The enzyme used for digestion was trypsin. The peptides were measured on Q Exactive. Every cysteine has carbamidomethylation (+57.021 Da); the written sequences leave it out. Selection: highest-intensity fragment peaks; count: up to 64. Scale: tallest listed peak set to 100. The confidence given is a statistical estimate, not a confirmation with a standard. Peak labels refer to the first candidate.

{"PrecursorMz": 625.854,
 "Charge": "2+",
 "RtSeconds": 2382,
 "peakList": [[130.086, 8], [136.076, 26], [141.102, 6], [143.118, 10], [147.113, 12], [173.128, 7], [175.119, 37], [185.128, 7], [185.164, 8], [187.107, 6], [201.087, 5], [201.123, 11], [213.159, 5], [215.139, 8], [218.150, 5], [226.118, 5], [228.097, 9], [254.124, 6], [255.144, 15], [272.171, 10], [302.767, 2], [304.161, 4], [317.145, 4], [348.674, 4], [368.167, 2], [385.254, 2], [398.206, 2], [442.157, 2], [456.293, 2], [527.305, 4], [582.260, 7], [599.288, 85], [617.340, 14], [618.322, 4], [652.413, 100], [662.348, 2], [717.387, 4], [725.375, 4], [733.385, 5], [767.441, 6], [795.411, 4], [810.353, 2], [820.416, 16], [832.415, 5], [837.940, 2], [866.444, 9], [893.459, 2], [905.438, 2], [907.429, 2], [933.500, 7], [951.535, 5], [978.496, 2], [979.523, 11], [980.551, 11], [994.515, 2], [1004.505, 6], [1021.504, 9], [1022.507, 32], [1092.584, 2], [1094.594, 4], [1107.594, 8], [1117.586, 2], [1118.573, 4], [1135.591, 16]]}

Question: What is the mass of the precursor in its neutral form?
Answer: Take the m/z, subtract 1.00728, multiply what remains by 2, and you get 1249.693 Da.

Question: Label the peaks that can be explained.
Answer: 175.119: y1 +R | 272.171: y2 +P | 385.254: y3 +L | 456.293: y4 +A | 652.413: y6 +PV | 767.441: y7 +N[Deamidated] | 980.551: y9 +NV | 599.288: b5 | 348.674: b6²⁺ +P | 795.411: b7 +V | 398.206: b7²⁺ | 866.444: b8 +A | 979.523: b9 +L | 255.144: y2-NH3 | 254.124: b2-NH3 | 368.167: b3-NH3 | 582.260: b5-NH3 | 951.535: a9 | 617.340: p-NH3²⁺ | 185.128: AL internal

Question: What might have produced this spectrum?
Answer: NRNVN[Deamidated]PVALPR 99%

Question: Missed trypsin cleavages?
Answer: 1, namely after R2.

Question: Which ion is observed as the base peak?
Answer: m/z 652.413 corresponds to y6, i.e. the last 6 residues (PVALPR), charge 1+.

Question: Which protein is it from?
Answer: Cathepsin G (CTSG, P08311), residues 121 to 131.